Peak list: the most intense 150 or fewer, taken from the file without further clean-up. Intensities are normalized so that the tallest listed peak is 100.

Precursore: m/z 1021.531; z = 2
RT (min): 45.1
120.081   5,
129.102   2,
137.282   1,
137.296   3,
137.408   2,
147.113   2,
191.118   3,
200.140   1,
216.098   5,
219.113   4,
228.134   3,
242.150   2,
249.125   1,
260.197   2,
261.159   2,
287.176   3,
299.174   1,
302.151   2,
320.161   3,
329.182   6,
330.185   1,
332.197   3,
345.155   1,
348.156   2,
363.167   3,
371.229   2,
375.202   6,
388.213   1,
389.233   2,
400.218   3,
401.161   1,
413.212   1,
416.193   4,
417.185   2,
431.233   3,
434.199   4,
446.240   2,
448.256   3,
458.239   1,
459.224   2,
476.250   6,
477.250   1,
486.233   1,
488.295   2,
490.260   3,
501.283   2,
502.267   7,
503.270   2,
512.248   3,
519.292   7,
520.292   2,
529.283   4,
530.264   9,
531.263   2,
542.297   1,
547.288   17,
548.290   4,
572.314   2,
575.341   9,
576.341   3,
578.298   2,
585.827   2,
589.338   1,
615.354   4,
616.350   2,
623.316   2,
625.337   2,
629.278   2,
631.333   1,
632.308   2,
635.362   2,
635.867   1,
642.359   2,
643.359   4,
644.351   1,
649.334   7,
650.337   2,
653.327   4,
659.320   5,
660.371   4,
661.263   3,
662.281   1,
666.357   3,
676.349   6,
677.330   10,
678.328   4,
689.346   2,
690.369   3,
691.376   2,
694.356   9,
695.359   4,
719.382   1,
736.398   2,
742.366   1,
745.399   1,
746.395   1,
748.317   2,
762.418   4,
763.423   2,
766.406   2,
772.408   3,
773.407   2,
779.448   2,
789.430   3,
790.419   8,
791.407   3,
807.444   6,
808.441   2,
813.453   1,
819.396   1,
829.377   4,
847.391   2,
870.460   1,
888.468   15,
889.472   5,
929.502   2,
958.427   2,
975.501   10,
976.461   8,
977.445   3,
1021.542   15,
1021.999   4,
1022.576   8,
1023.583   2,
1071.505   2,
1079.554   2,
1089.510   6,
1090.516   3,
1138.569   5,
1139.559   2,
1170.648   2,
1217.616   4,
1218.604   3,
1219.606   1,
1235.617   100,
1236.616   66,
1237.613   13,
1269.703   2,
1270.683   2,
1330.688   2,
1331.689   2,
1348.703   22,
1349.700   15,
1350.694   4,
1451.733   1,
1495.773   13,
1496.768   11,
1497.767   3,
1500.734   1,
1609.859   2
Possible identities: {"AFTNLFLPYSPTDSVELK": 0.99}
Intensity explained: 68% | Backbone bonds with an ion: 12 of 17 | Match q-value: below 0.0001 | From protein: Saccharopine dehydrogenase (NADP(+), L-lysine-forming) (Celly_0913, F0RDJ7) | Residues whose order the peaks leave open: A1-F2, N4-L5, P11-T12, S14-E16
Interpreted peaks:
120.08,immonium F
129.10,y1-H2O
147.11,y1
191.12,a2
200.14,internal NL-CO
216.10,internal TN
219.11,b2
228.13,internal NL
249.13,internal FT
260.20,y2
261.16,internal LF
302.15,b3-H2O
320.16,b3
329.18,internal TNL
330.19,internal TNL 13C
345.16,internal FTN-H2O
348.16,internal PYS
363.17,internal FTN
371.23,y3-H2O
375.20,internal NLF
416.19,b4-H2O
476.25,internal FTNL
477.25,internal FTNL 13C
519.29,a5
520.29,a5 13C
529.28,b5-H2O
530.26,b5-NH3
531.26,b5-NH3 13C
547.29,b5
548.29,b5 13C
575.34,y5
576.34,y5 13C
629.28,internal PTDSVE
676.35,b6-H2O
677.33,b6-NH3
678.33,b6-NH3 13C
690.37,y6
691.38,y6 13C
694.36,b6
695.36,b6 13C
779.45,a7
789.43,b7-H2O
790.42,b7-NH3
807.44,b7
808.44,b7 13C
870.46,y8-H2O
888.47,y8
889.47,y8 13C
975.50,y9
1138.57,y10
1217.62,y11-H2O
1235.62,y11
1236.62,y11 13C
1237.61,y11 13C2
1330.69,y12-H2O
1331.69,y12-H2O 13C
1348.70,y12
1349.70,y12 13C
1350.69,y12 13C2
1495.77,y13
1496.77,y13 13C
1497.77,y13 13C2

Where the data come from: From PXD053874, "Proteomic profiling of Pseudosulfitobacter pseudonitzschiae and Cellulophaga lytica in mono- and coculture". The study's record names Cellulophaga lytica and Pseudosulfitobacter pseudonitzschiae. Recorded for this sample: material: cells from agar colonies; medium: RMAR agar (1.2% agar). The protease here was trypsin. Instrument: Orbitrap Exploris 480; fragmentation: HCD.